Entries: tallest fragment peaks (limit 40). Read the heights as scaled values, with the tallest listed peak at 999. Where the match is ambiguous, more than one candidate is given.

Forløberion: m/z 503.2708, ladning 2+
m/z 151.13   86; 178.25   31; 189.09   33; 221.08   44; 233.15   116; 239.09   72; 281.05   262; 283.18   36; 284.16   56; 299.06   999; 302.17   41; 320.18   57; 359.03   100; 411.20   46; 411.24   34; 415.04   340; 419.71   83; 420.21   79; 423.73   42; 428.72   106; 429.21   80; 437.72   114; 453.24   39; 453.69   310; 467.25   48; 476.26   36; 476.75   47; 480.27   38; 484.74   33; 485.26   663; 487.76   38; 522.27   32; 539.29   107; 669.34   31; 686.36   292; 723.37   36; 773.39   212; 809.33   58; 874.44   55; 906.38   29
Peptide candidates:
1) GPKQQFSTL (prob. 99%)
Modifications: none
Theoretical neutral mass: 1004.5291 Da
Mass error: -2.0 ppm
Intensity explained: 28%
Bond coverage: 6 of 8
Taxon: Homo sapiens
Observed mass: 1004.527 Da
Peak annotations:
* 233.15 = y2
* 283.18 = b3
* 302.17 = y3-H2O
* 320.18 = y3
* 411.24 = b4
* 428.72 = b8-H2O 2+
* 429.21 = b8-NH3 2+
* 437.72 = b8 2+
* 467.25 = y4
* 522.27 = b5-NH3
* 539.29 = b5
* 669.34 = b6-NH3
* 686.36 = b6
* 723.37 = y6
* 773.39 = b7
* 874.44 = b8

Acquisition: Taxonomy: Homo sapiens. Sample details: material: CD34-enriched hematopoietic progenitor cells from mobilized blood; clinical group: benign (no hematological malignancy); extract: HLA class I peptides (W6/32 immunoaffinity); method: nano-LC-MS/MS, Orbitrap Fusion Lumos, CID, positive. No protease step here; the peptides were measured undigested. Note that fragmentation was by CID.